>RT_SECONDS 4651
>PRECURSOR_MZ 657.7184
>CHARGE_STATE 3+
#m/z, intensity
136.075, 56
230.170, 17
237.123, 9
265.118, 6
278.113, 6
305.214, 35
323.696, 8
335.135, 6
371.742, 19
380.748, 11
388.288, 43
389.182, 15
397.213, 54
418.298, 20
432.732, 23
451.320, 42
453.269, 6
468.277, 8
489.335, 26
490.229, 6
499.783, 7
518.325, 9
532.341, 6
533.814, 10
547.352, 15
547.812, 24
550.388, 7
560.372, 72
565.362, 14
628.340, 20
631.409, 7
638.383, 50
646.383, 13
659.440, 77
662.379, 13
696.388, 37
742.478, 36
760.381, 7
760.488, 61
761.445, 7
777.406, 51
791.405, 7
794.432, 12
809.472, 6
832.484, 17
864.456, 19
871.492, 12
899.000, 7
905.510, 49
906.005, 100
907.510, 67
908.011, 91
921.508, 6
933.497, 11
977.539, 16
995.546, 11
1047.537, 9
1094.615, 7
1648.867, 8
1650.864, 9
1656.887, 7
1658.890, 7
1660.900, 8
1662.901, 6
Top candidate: (tmtpro)-YIDITRPEEVK(tmtpro)
Reliability: 99%
Close rivals: none found
Calculated monoisotopic mass: 1970.1334 Da | Precursor error: -0.0 ppm | Share of listed intensity explained: 18% | Protein match: Reticulon-1 (RTN1, Q16799) | Protein positions: 196-206 | Taxon: Homo sapiens
Assigned peaks: 451.320 (y1+), 550.388 (y2+), 453.269 (y5++), 638.383 (y8++), 468.277 (b1+), 696.388 (b3+), 809.472 (b4+), 533.814 (b6++), 136.075 (Imm-Y), 305.214 (whole tag)

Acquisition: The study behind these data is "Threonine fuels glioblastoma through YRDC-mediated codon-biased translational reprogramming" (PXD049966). Taxon: Homo sapiens. The study asks how threonine and the tRNA t6A-modifying enzyme YRDC support elevated translation in glioblastoma stem cells. Proteomes of patient-derived glioblastoma stem cells grown in control or threonine-altered medium were compared using multiplexed TMTpro labelling. Protease for the digest: trypsin. Fragmentation: HCD; instrument: Orbitrap Fusion Lumos.